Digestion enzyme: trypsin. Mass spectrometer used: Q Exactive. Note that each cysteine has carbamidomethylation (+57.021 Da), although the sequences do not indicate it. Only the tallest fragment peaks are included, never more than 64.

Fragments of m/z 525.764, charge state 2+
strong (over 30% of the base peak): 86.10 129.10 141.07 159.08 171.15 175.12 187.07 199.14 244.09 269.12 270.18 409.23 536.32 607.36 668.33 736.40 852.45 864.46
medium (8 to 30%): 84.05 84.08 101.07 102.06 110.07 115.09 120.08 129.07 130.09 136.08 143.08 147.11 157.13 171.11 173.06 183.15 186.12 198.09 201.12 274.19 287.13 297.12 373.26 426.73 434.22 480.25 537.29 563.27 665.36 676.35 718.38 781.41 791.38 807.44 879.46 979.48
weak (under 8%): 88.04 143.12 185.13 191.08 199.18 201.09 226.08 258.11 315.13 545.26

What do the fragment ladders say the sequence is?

For the precursor at m/z 525.764 in charge state 2+, the neutral mass is 1049.513 Da.

Stepping through the y ions from the C-terminus, beginning from water plus a proton (19.018):
y1 175.12: +156.10 = R
y2 274.19: +99.07 = V
y3 373.26: +99.07 = V
y4 536.32: +163.06 = Y
y5 607.36: +71.04 = A
y6 736.40: +129.04 = E
y7 807.44: +71.04 = A
y8 864.46: +57.02 = G
y9 979.48: +115.02 = D
From the last y ion up to MH+: 71.04 = A

b ladder, starting at 1.007 for a proton, read from the N-terminus:
b? 187.07: +186.06 = possibly W, or A + D, or E + G (order not shown)
b? 244.09: +57.02 = G
b? 315.13: +71.04 = A

ADGAEAYVVR, calculated mass 1049.514 Da, is the peptide that was matched.

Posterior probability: 99%
Annotated peaks:
- y1, 175.12
- y2, 274.19
- y3, 373.26
- y4, 536.32
- y5, 607.36
- y6, 736.40
- y7, 807.44
- y8, 864.46
- y9, 979.48
- b2, 187.07
- b3, 244.09
- b4, 315.13
- y6-H2O, 718.38
- b3-H2O, 226.08
- b4-H2O, 297.12
- a2, 159.08
- a4, 287.13
- GAE internal, 258.11
- Imm-E-H2O, 84.05
- Imm-D, 88.04
- Imm-E, 102.06
- Imm-Y, 136.08
Probably co-isolated: VVALMQPHR, 2+, precursor 525.80. Ions: b2 199.14, b3 270.18, y3 409.23, y4 537.29, y5 668.33, y6 781.41, y7 852.45